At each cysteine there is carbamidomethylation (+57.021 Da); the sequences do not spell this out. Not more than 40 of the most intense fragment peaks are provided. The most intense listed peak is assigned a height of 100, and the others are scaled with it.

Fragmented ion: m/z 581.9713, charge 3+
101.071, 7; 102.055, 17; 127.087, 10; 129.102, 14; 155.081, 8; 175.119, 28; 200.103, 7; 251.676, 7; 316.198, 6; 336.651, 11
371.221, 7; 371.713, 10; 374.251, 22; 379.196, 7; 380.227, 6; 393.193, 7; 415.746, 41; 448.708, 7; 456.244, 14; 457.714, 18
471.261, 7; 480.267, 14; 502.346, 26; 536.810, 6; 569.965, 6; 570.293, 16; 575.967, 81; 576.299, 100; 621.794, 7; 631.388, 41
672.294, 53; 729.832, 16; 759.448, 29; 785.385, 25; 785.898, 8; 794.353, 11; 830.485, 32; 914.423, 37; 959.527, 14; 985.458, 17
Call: QREEEIEAQEKAKR
Confidence: confident, 99%
Mods: none | Mass error: +0.5 ppm | Backbone bonds with an ion: 8 of 13 | Measured neutral mass: 1742.892 Da
Fragment assignments:
101.071, 7 = a1; 102.055, 17 = immonium E; 127.087, 10 = ?; 129.102, 14 = ?; 155.081, 8 = ?; 175.119, 28 = y1; 200.103, 7 = int(AQ); 251.676, 7 = y4++; 316.198, 6 = y5++; 336.651, 11 = b5++
371.221, 7 = y6-H2O++; 371.713, 10 = y6-NH3++; 374.251, 22 = y3; 379.196, 7 = ?; 380.227, 6 = y6++; 393.193, 7 = b6++; 415.746, 41 = y7++; 448.708, 7 = b7-H2O++; 456.244, 14 = ?; 457.714, 18 = b7++
471.261, 7 = y8-H2O++; 480.267, 14 = y8++; 502.346, 26 = y4; 536.810, 6 = y9++; 569.965, 6 = ?; 570.293, 16 = ?; 575.967, 81 = p-H2O+++; 576.299, 100 = p-NH3+++; 621.794, 7 = ?; 631.388, 41 = y5
672.294, 53 = b5; 729.832, 16 = ?; 759.448, 29 = y6; 785.385, 25 = b6; 785.898, 8 = ?; 794.353, 11 = ?; 830.485, 32 = y7; 914.423, 37 = b7; 959.527, 14 = y8; 985.458, 17 = b8

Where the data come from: Sample organism: Homo sapiens. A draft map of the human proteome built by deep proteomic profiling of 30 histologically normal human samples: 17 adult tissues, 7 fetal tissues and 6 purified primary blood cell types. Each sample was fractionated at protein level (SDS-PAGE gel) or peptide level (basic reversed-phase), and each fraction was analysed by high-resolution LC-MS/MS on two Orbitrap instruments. Enzyme: trypsin. Precursor fragmentation: HCD.